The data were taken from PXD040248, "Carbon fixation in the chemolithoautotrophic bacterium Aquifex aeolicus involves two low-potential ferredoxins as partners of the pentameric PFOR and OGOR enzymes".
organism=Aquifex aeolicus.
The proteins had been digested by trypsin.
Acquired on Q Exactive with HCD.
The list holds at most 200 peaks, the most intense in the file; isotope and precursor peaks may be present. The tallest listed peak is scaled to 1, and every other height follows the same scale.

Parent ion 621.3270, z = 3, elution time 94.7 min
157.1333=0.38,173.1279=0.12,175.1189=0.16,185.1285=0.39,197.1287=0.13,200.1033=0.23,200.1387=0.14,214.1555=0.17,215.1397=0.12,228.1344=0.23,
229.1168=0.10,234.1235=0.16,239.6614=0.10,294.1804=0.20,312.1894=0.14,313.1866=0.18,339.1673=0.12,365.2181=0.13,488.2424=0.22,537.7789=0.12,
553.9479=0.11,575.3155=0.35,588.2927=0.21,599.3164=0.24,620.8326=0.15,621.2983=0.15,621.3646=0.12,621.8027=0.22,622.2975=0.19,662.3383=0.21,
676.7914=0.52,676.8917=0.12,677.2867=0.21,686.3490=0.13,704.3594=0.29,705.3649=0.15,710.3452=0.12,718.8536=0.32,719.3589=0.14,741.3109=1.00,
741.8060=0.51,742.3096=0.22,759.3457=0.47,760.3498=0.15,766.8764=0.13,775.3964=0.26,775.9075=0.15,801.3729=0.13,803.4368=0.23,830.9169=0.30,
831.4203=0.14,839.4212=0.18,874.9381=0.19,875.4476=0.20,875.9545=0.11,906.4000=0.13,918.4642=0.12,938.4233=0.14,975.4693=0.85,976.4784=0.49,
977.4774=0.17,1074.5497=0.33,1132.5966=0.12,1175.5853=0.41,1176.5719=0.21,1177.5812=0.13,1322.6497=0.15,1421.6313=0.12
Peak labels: 575.3155 [y5], 704.3594 [y6 +E], 803.4368 [y7 +V], 918.4642 [y8 +D], 975.4693 [y9 +G], 488.2424 [y9^2], 1074.5497 [y10 +V], 537.7789 [y10^2], 1175.5853 [y11 +T], 588.2927 [y11^2], 1322.6497 [y12 +F], 718.8536 [y13^2 +N], 775.3964 [y14^2 +L], 839.4212 [y15^2 +Q], 874.9381 [y16^2 +A], 185.1285 [b2 +LA], 313.1866 [b3 +Q], 686.3490 [y6-H2O], 710.3452 [y13-NH3^2], 766.8764 [y14-NH3^2], 830.9169 [y15-NH3^2], 157.1333 [a2], 200.1033 [AQ internal], 200.1387 [LN-CO internal], 228.1344 [LN internal], 229.1168 [VE internal], 705.3649 [y6 iso1], 719.3589 [y13^2 iso1], 831.4203 [y15-NH3^2 iso1], 875.4476 [y16^2 iso1], 875.9545 [y16^2 iso2], 976.4784 [y9 iso1], 977.4774 [y9 iso2]
Possible peptides:
- LAQLNFTVGDVEGNKEK, high
Mods: none
Formula: C81H132N22O28
Calculated mass: 1860.9581 Da
Precursor error: +0.6 ppm
Backbone bonds with an ion: 12 of 16
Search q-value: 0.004
Protein: Glutamine-dependent NAD(+) synthetase (nadE, O67091)
Organism: Aquifex aeolicus
Neutral mass: 1860.959 Da
Peptide ends: one end was not made by the enzyme
Order taken from the database: G13-K17